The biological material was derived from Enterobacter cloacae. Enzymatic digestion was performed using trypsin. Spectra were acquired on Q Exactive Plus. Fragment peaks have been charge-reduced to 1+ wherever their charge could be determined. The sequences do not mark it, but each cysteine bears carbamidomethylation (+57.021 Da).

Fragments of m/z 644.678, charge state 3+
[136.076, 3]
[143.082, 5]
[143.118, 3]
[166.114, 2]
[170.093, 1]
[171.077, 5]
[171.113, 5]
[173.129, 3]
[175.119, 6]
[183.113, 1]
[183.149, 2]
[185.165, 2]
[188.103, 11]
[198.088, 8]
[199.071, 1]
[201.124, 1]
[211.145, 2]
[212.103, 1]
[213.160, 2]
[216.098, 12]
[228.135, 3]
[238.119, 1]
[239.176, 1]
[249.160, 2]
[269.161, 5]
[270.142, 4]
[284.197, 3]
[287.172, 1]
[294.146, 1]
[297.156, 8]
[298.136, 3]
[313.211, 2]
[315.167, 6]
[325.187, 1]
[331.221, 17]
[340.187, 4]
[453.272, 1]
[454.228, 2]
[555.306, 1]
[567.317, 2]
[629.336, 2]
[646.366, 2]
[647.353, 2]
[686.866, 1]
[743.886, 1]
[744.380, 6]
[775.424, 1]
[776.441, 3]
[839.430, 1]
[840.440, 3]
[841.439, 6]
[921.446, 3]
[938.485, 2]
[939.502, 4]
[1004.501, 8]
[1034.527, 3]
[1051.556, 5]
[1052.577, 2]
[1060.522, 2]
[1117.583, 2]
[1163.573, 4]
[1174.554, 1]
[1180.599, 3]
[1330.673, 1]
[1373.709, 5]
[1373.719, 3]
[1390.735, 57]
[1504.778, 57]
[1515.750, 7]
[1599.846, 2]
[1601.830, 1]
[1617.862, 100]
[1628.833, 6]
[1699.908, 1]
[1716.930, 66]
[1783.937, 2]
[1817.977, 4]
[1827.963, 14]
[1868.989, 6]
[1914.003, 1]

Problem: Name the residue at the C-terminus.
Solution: R (arginine).

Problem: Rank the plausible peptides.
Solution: NTVINPLEIYESLDRR
How sure: 99%

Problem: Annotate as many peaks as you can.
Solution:
| m/z | ion |
|---|---|
| 1617.862 | y13 |
| 1716.930 | y14 |
| 1504.778 | y12 |
| 1390.735 | y11 |
| 331.221 | y2 |
| 216.098 | b2 |
| 188.103 | a2 |
| 297.156 | b3-H2O |
| 198.088 | b2-H2O |
| 315.167 | b3 |
| 744.380 | y12-NH3++ |
| 175.119 | y1 |
| 1373.709 | b12 |
| 1051.556 | y8 |
| 1817.977 | y15 |
| 1163.573 | y9-NH3 |
| 340.187 | int PLE |
| 921.446 | y7-NH3 |
| 173.129 | int TV-CO |
| 136.076 | immonium Y |
| 1034.527 | y8-NH3 |
| 1180.599 | y9 |
| 228.135 | int IN |
| 646.366 | y5 |
| 1052.577 | y8 iso1 |
| 185.165 | int VI-CO |
| 454.228 | int NPLE |
| 313.211 | y2-H2O |
| 629.336 | y5-NH3 |
| 166.114 | y2++ |
| 183.149 | int PL-CO |
| 1599.846 | y13-H2O |
| 211.145 | int PL |
| 213.160 | int VI |
| 183.113 | int TV-H2O |
| 199.071 | b2-NH3 |
| 287.172 | a3 |
| 325.187 | int INP |
| 743.886 | y12-H2O++ |
| 212.103 | int NP |
| 201.124 | int TV |
| 686.866 | y11-H2O++ |
| 453.272 | int PLEI |
| 1699.908 | y14-NH3 |

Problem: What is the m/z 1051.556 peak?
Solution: The signal at m/z 1051.556 is annotated y8: the last 8 residues (IYESLDRR), charge 1+.

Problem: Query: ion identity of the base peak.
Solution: At m/z 1617.862: y13, corresponding to the last 13 residues (INPLEIYESLDRR), charge 1+.

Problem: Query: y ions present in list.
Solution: y1, y2, y5, y8, y9, y11, y12, y13, y14 and y15.